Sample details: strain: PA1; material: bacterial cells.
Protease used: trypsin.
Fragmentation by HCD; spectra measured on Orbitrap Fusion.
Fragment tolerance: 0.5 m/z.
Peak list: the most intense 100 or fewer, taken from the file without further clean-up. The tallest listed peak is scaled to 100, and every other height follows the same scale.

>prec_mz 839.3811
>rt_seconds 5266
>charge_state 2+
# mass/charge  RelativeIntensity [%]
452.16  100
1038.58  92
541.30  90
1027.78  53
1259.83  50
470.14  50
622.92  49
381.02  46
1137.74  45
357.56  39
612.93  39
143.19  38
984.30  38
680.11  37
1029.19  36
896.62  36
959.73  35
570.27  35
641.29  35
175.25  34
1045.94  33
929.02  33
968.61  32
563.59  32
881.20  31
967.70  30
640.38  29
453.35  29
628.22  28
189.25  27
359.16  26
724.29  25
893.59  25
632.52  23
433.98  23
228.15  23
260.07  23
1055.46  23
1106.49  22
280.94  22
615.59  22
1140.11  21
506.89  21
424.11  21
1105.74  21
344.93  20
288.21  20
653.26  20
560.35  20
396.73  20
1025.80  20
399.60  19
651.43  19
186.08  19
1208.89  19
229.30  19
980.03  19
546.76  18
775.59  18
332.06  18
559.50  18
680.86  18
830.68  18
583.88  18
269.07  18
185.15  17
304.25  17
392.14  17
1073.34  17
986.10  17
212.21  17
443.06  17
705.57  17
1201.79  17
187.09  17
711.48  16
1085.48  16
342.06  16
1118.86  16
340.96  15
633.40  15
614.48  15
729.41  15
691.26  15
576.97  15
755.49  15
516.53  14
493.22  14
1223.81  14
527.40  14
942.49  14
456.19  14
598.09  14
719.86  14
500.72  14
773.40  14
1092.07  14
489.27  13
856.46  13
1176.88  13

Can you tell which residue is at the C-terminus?
Arginine [R].

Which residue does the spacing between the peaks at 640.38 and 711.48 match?
Taking the difference yields 71.10, in agreement with alanine (A), residue mass 71.04.

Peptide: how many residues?
It has 17 residues.

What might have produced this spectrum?
(-17.03)-QEASAAVAAEDFAGAMR, secure

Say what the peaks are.
mz,ion
175.25,y1
288.21,y2-H2O
452.16,b5-H2O
470.14,b5
541.30,b6
640.38,b7
711.48,b8
830.68,precursor-H2O^2+
893.59,b10-H2O
896.62,y8
967.70,y9
1038.58,y10
1137.74,y11

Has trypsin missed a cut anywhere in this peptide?
None were missed.

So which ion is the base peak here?
The m/z 452.16 peak is b5-H2O, meaning the first 5 residues (QEASA), charge 1+ after loss of water.

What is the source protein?
Glycine--tRNA ligase beta subunit (glyS, B7KUK7), residues 629 to 645.